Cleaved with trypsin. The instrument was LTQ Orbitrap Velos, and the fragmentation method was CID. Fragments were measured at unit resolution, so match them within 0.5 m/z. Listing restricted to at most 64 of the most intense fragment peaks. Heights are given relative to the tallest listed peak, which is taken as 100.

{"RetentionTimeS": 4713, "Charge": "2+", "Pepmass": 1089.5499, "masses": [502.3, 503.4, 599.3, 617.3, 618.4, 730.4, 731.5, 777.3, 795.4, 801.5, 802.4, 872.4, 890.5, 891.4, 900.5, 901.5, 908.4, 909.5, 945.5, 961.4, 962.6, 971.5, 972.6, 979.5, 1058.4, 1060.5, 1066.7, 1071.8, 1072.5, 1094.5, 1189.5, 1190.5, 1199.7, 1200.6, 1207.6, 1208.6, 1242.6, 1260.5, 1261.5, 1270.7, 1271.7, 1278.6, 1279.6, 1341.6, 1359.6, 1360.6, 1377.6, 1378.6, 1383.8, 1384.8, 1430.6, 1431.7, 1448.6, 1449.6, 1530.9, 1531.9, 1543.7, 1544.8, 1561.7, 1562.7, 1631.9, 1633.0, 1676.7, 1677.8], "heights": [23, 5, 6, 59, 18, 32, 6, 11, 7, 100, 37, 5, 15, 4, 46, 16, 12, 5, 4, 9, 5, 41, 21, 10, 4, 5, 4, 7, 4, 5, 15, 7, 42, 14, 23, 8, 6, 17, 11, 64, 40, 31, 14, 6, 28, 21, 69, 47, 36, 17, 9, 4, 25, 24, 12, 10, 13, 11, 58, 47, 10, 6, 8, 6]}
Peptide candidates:
#1 SGETGDTFIADLAVAIN(+0.98)GGQLK (95%)
Mods: deamidation on N17 | Molecular formula: C94H152N24O35 | Calculated monoisotopic mass: 2177.0852 Da | Error: +0.0 ppm | Bond coverage: 12 of 21 | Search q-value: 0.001 | Stretches of unproven order: S1-D6, G18-K22
Identified fragments:
ion	m/z
y5	502.3
y6	617.3
y7	730.4
y8	801.5
y9	900.5
y10	971.5
y12	1199.7
y13	1270.7
y14	1383.8
y15	1530.9
y16	1631.9
b8	795.4
b9	908.4
b10	979.5
b11	1094.5
b12	1207.6
b13	1278.6
b14	1377.6
b15	1448.6
b16	1561.7
b17	1676.7
y6-H2O	599.3
y11-H2O	1066.7
b8-H2O	777.3
b9-H2O	890.5
b10-H2O	961.4
b12-H2O	1189.5
b13-H2O	1260.5
b14-H2O	1359.6
b15-H2O	1430.6
b16-H2O	1543.7
y5 iso1	503.4
y6 iso1	618.4
y7 iso1	731.5
y8 iso1	802.4
b9-H2O iso1	891.4
y9 iso1	901.5
b9 iso1	909.5
b10-H2O iso1	962.6
y10 iso1	972.6
b12-H2O iso1	1190.5
y12 iso1	1200.6
b12 iso1	1208.6
b13-H2O iso1	1261.5
y13 iso1	1271.7
b13 iso1	1279.6
b14-H2O iso1	1360.6
b14 iso1	1378.6
y14 iso1	1384.8
b15 iso1	1449.6
y15 iso1	1531.9
b16-H2O iso1	1544.8
b16 iso1	1562.7
y16 iso1	1633.0
b17 iso1	1677.8